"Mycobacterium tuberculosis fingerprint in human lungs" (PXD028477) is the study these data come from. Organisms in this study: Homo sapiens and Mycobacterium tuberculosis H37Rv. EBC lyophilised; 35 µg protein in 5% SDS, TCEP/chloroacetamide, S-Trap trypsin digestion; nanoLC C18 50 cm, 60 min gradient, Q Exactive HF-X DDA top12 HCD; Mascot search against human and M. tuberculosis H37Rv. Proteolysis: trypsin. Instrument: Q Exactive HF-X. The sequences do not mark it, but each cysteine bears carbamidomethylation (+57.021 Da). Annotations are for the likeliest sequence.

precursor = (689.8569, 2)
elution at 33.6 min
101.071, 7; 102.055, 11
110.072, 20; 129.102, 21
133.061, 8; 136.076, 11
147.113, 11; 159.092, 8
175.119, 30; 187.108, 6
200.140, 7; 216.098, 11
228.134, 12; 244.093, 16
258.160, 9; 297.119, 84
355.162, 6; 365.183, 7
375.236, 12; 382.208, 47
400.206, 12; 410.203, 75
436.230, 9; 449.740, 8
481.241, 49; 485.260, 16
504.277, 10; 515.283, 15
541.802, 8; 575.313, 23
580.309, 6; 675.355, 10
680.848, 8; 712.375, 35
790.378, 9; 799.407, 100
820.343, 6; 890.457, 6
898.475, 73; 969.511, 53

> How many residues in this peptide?
It has 13 residues.

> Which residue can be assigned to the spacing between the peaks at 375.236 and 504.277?
A gap of 129.041 fits glutamate (E), residue mass 129.043.

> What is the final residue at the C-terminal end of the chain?
Arginine, symbol R.

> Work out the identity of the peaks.
ion	m/z
imm Q	101.071
imm E	102.055
imm H	110.072
y1	175.119
internal VS	187.108
internal NL-CO	200.140
internal NL	228.134
b3	297.119
y3	375.236
a4	382.208
y7++	400.206
b4	410.203
y8++	449.740
b5	481.241
y9++	485.260
y4	504.277
y10++	541.802
y5	575.313
b6	580.309
precursor-H2O++	680.848
y6	712.375
y7	799.407
y8	898.475
y9	969.511

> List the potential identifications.
(pyro)-QANLAVSHAESIR (confidence 99%)

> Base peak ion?
The peak at m/z 799.407 comes from y7, that is, the last 7 residues (SHAESIR), charge 1+.

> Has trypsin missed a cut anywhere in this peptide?
Count: 0.